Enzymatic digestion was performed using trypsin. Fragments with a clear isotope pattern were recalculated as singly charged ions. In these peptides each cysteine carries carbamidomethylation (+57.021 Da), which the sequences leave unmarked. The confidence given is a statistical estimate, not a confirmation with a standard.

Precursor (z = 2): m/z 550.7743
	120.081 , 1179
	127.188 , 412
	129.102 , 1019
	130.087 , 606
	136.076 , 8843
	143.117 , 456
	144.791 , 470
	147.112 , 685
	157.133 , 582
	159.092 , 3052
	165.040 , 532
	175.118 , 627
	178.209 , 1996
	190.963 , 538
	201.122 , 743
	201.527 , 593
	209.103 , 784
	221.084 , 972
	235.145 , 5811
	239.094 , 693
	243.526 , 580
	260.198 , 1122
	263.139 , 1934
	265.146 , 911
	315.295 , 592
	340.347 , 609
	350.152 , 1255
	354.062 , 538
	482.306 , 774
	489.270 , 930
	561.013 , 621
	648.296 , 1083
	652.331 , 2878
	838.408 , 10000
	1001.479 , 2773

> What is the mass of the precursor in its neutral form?
The value is 1099.534 Da, the product of (m/z − 1.00728) and 2.

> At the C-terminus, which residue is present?
Residue: lysine (K).

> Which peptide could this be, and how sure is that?
VYWYNDLK, confident, 99%

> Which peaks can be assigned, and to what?
838.408 y6+, 136.076 immonium Y, 235.145 a2+, 159.092 immonium W, 652.331 y5+, 1001.479 y7+, 263.139 b2+, 350.152 internal YW, 260.198 y2+, 129.102 y1-H2O+, 489.270 y4+, 147.112 y1+, 130.087 y1-NH3+